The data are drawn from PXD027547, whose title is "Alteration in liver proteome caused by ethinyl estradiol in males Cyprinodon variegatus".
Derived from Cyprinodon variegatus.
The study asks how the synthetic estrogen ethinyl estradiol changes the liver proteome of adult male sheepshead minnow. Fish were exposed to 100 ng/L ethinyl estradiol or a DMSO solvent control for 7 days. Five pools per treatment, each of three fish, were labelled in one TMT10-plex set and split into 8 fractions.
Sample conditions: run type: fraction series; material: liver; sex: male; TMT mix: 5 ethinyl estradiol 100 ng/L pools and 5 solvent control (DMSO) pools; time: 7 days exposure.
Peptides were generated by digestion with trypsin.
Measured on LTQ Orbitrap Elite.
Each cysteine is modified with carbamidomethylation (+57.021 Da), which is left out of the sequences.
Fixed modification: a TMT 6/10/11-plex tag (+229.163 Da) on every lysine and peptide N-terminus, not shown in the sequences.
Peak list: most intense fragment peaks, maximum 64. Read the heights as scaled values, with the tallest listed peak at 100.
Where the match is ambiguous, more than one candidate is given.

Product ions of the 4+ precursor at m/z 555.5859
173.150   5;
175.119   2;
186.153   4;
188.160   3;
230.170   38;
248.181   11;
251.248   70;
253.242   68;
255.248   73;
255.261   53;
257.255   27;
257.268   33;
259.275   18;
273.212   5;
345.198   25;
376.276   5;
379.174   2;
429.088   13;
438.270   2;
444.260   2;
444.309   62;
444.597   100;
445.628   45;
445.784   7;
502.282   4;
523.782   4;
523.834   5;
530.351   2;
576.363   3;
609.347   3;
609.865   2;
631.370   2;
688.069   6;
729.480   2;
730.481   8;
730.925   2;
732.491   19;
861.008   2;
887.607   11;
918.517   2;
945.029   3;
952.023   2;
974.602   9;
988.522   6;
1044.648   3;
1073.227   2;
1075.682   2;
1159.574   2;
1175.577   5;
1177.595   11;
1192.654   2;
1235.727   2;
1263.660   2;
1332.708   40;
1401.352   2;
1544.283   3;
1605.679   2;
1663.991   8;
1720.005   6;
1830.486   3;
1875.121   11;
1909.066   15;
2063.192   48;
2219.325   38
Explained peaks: intact tag 230.170; b1 345.198; y1 376.276; y4^2 444.309; b8^2 609.347; y10^2 730.925; y4 887.607; b9 1332.708; y12 1875.121; prec 2219.325
Proposed peptide: N[Deamidated]GKGSVTNDPGKK, weak, 40%